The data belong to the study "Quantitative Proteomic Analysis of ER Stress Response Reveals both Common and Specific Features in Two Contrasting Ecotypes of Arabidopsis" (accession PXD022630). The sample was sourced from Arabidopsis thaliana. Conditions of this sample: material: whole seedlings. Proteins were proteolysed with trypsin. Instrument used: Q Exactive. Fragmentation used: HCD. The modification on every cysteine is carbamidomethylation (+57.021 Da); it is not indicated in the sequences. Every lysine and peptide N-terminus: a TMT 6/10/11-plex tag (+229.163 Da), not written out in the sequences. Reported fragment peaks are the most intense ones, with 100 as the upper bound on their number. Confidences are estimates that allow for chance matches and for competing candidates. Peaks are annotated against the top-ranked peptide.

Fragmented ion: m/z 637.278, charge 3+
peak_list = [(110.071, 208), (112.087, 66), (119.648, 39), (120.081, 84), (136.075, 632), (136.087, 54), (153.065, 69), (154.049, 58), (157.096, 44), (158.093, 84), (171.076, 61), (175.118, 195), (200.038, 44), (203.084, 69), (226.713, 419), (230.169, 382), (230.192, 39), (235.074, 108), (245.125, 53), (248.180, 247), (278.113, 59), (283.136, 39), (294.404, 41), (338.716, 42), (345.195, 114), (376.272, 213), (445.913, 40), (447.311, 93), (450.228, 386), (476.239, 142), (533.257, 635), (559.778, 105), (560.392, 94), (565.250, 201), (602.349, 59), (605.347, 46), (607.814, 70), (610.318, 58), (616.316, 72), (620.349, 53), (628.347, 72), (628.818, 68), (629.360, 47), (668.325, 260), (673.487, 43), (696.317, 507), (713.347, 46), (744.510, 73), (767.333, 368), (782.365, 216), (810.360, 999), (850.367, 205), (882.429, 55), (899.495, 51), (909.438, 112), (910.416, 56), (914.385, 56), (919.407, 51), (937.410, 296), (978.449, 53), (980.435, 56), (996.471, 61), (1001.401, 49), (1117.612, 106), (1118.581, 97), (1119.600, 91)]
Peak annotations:
mz,ion
175.118,y1
450.228,y4
565.250,y5
283.136,y5^2+
767.333,y7
914.385,y8
1001.401,y9
345.195,b1
476.239,b2
533.257,b3
696.317,b4
810.360,b5
909.438,b6
996.471,b7
158.093,y1-17
245.125,y2-17
850.367,y8-64
937.410,y9-64
978.449,b7-18
668.325,a4
782.365,a5
203.084,int MA
235.074,int SM[Oxidation]
278.113,int YN
112.087,Imm-R-17
136.075,Imm-Y
230.169,cleaved tag
Sequence: DMGYNVSM[Oxidation]MADSTSR
Estimated confidence: 95%
Molecular formula: C73[13C]4H125N20[15N]O29S3
Monoisotopic mass: 1908.8219 Da
Bonds covered: 11 of 14
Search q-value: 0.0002
Precursor neutral mass: 1908.812 Da
Order not fixed by the main ion series: M9-A10, S12-S14